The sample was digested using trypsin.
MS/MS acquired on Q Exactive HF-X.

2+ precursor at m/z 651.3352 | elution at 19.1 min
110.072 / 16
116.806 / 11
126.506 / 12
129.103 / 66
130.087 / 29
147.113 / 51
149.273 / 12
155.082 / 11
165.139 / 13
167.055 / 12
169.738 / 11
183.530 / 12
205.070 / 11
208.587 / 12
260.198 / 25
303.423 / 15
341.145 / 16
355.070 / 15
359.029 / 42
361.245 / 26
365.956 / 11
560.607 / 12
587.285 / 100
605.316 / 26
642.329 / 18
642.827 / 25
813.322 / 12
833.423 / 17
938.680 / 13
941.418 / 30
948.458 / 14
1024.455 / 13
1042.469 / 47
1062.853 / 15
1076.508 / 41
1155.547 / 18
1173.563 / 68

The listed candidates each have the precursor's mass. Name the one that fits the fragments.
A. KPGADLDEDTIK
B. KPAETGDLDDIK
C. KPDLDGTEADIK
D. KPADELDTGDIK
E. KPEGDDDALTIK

Pick A, KPGADLDEDTIK.

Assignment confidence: confident, 99%
Explained peaks: 129.103 = y1-H2O; 130.087 = y1-NH3; 147.113 = y1; 155.082 = internal PG; 260.198 = y2; 341.145 = internal PGAD; 361.245 = y3; 587.285 = y11^2+; 605.316 = y5; 642.329 = precursor-H2O^2+; 642.827 = precursor-NH3^2+; 833.423 = y7; 941.418 = b9; 948.458 = y8; 1024.455 = b10-H2O; 1042.469 = b10; 1076.508 = y10; 1155.547 = b11; 1173.563 = y11